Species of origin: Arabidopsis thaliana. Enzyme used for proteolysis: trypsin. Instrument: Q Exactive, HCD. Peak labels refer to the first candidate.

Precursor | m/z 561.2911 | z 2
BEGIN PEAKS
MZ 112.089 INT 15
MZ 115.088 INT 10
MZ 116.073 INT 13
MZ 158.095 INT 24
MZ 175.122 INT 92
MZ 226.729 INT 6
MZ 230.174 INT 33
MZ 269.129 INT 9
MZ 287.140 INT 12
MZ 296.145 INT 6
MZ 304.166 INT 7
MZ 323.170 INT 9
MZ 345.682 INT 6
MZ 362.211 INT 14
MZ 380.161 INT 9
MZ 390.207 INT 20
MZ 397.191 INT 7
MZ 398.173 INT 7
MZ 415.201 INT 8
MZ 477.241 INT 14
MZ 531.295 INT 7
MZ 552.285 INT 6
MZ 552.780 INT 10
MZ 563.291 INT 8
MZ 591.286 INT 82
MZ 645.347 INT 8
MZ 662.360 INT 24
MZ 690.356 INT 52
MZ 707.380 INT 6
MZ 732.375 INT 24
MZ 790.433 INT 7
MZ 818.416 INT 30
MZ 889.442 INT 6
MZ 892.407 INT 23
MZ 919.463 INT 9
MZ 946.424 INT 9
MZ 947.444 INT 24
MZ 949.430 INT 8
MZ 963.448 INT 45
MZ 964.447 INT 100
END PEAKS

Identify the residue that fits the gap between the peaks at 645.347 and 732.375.
Measured gap 87.028 versus residue mass 87.032: a match to serine (S).

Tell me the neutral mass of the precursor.
(m/z − 1.00728) × 2 = 1120.568 Da.

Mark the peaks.
175.122	y_1 +R
304.166	y_2 +E
531.295	y_4 +VQ
645.347	y_5 +N
732.375	y_6 +S
390.207	b_1 +[TMT6plex]-C[Carbamidomethyl]
477.241	b_2 +S
591.286	b_3 +N
690.356	b_4 +V
818.416	b_5 +Q
158.095	y_1-NH3
287.140	y_2-NH3
415.201	y_3-NH3
362.211	a_1
563.291	a_3
662.360	a_4
552.285	precursor-H2O++
552.780	precursor-NH3++
112.089	imm. R-NH3
230.174	whole tag

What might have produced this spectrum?
[TMT6plex]-C[Carbamidomethyl]SNVQER
Probability: 0.99
Other contenders: n/a

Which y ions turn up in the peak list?
y1, y2, y4, y5 and y6.

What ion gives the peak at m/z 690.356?
You are looking at b_4 at m/z 690.356, which corresponds to the first 4 residues (CSNV), charge 1+.